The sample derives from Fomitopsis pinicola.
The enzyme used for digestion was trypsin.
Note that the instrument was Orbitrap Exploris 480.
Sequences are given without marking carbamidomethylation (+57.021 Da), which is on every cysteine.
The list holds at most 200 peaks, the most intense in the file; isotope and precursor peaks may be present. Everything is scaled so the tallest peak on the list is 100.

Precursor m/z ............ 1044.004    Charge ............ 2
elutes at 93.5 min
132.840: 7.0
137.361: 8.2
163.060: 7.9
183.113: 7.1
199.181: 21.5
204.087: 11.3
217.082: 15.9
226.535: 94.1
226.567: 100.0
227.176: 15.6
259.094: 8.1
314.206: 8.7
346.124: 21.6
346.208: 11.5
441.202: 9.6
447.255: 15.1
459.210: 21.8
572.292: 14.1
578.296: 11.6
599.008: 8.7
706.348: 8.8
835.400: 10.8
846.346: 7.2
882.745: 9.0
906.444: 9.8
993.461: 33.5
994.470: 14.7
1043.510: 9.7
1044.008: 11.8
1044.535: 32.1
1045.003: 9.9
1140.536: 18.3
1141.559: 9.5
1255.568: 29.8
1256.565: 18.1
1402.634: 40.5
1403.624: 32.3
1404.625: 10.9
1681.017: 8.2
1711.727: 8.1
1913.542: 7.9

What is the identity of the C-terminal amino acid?
K, lysine.

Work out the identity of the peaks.
ion	m/z
a2	199.181
internal SE	217.082
b2	227.176
internal EE	259.094
b3	314.206
internal SEE	346.124
y3	346.208
y4	447.255
internal LSEE	459.210
b5	572.292
y5	578.296
y6	706.348
y7	835.400
y8	906.444
y9	993.461
y9 13C	994.470
precursor++	1044.008
y10	1140.536
y11	1255.568
y11 13C	1256.565
y12	1402.634

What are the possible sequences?
LLSEEIFDFSAEQMTQAK [very high]

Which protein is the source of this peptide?
Importin N-terminal domain-containing protein (DAEQUDRAFT_727274, A0A165Q6F5, Daedalea quercina), residues 161 to 178 (not unique: other genes encoding it, 1).

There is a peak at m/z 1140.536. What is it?
m/z 1140.536: y10, the last 10 residues (FSAEQMTQAK), charge 1+.

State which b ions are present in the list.
b2, b3 and b5.